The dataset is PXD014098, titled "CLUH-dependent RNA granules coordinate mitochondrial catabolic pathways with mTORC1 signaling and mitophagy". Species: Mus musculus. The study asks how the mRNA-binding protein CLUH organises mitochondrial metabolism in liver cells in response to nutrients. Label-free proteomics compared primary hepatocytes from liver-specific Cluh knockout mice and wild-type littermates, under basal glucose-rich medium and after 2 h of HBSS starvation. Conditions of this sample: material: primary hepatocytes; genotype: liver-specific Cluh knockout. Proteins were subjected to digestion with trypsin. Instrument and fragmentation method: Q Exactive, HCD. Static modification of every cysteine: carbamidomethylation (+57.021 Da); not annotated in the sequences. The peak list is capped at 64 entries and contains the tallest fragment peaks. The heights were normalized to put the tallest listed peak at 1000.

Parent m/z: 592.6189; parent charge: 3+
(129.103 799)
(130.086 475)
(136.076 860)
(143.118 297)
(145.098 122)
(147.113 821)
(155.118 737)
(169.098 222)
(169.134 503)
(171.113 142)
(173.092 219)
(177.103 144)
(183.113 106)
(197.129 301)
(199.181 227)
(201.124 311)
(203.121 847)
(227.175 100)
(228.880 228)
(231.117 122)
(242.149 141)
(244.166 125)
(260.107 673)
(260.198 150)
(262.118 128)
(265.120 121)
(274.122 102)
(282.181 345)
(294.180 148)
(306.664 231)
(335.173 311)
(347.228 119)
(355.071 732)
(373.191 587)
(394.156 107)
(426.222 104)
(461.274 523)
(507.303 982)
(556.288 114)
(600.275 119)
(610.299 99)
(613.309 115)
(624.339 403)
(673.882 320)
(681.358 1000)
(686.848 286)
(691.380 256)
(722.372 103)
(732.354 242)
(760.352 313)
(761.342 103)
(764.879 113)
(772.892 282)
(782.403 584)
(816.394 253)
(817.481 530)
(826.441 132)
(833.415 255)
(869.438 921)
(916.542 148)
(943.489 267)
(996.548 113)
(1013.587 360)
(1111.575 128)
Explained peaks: 147.113: y1 +K, 461.274: y5, 624.339: y6 +Y, 681.358: y7 +G, 782.403: y8 +T, 869.438: y9 +S, 260.107: b2 +VC, 373.191: b3 +L, 760.352: b7, 129.103: y1-H2O, 130.086: y1-NH3, 732.354: a7, 136.076: Y immonium
Candidate: VCLIGCGFSTGYGSAVK
Estimated confidence: 99%
Formula: C77H122N20O24S2
Calculated mass: 1774.8382 Da
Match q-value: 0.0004
Neutral mass: 1774.835 Da
Order taken from the database: V1-C2, I4-G7, G13-V16